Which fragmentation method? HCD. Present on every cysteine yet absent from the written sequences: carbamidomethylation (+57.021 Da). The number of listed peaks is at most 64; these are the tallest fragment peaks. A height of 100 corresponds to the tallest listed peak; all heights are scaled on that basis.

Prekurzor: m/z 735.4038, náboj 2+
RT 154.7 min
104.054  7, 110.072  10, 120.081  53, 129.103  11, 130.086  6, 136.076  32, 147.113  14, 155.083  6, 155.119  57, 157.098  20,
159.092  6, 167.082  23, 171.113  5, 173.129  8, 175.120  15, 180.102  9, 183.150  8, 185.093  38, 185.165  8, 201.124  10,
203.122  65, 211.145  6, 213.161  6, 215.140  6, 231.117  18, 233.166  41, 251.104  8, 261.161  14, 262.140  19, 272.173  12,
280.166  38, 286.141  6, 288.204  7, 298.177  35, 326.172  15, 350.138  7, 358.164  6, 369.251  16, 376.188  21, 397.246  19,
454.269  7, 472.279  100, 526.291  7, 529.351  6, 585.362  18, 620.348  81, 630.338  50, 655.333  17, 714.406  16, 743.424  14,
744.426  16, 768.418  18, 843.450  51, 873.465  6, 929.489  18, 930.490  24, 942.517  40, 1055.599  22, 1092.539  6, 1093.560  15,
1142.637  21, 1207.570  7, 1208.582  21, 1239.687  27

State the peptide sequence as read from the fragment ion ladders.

Given a precursor m/z of 735.4038 and a charge of 2+, the neutral mass equals 1468.793 Da.

y ladder, starting at 19.018 for water plus a proton, read from the C-terminus:
y1 147.113: +128.095 = K
y2 262.140: +115.027 = D
y4 472.279: +210.139 = a gap that fits L/I + P (order open)
y5 585.362: +113.083 = L/I
y6 714.406: +129.044 = E
y7 843.450: +129.044 = E
y8 942.517: +99.067 = V
y9 1055.599: +113.082 = L/I
y10 1142.637: +87.038 = S
y11 1239.687: +97.050 = P
Remainder from the last y ion to MH+: 230.11 = a gap that fits M + V (order open)

The steps fix <230.11>PSLVEEL<210.139>DK, where a mass stands for residues that they leave open. L = Leu or Ile.

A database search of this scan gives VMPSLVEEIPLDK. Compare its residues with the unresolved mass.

VM accounts for the 230.11 gap (calc. 230.109).
PL accounts for the 210.139 gap (calc. 210.137).
Whole peptide: calculated 1468.785 Da, measured 1468.793.

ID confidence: confident, 99%
Identified fragments:
y1+ +K	147.11
y2+ +D	262.14
y4+ +PL	472.28
y5+ +I	585.36
y6+ +E	714.41
y7+ +E	843.45
y8+ +V	942.52
y9+ +L	1055.60
y10+ +S	1142.64
y11+ +P	1239.69
y11++	620.35
b2+ +VM	231.12
y1-H2O+	129.10
y1-NH3+	130.09
y4-H2O+	454.27
a2+	203.12
int. PSL-H2O	280.17
int. PSL	298.18
int. PLD	326.17
int. VEE	358.16
int. PSLV	397.25
int. PSLVE	526.29
int. PSLVEE	655.33
imm M	104.05
Likely interfering peptide: IFDYGEIPNFPR (2+), giving y1+ 175.12, b2+ 261.16, y2+ 272.17, b3+ 376.19, y5+ 630.34, y6+ 743.42, y8+ 929.49